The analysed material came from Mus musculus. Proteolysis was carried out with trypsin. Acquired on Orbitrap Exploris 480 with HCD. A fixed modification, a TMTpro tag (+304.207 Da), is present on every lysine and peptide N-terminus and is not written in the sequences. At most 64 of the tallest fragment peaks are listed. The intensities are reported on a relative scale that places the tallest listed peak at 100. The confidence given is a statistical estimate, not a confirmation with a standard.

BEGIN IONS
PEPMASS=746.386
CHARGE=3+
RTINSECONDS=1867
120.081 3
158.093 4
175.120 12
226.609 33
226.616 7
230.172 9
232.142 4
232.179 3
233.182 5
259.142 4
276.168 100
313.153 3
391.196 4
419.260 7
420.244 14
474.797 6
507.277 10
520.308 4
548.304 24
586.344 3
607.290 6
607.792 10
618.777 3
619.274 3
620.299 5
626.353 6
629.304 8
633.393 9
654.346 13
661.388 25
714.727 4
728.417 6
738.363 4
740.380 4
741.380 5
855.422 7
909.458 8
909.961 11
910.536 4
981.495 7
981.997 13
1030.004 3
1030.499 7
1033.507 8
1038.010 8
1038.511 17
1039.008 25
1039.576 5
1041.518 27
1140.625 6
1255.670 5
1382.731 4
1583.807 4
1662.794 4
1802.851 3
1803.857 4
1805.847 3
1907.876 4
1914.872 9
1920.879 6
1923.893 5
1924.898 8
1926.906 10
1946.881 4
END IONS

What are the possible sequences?
DSFSNQNTESKDTR, probability 99%

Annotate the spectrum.
y1 +R at 175.120; y2 +T at 276.168; y3 +D at 391.196; y5 +SK at 910.536; y6 +E at 1039.576; y7 +T at 1140.625; y9 +QN at 1382.731; y11 +SN at 1583.807; y13++ +SF at 909.458; b1 +D at 420.244; b2 +S at 507.277; b3 +F at 654.346; b4 +S at 741.380; b5 +N at 855.422; b12++ at 981.495; y1-NH3 at 158.093; y2-NH3 at 259.142; a3 at 626.353; p-H2O+++ at 740.380; imm F at 120.081; y13++ isotope at 909.961; b12++ isotope at 981.997

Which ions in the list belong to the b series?
b1, b2, b3, b4, b5 and b12.

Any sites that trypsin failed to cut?
1 in total, after K11.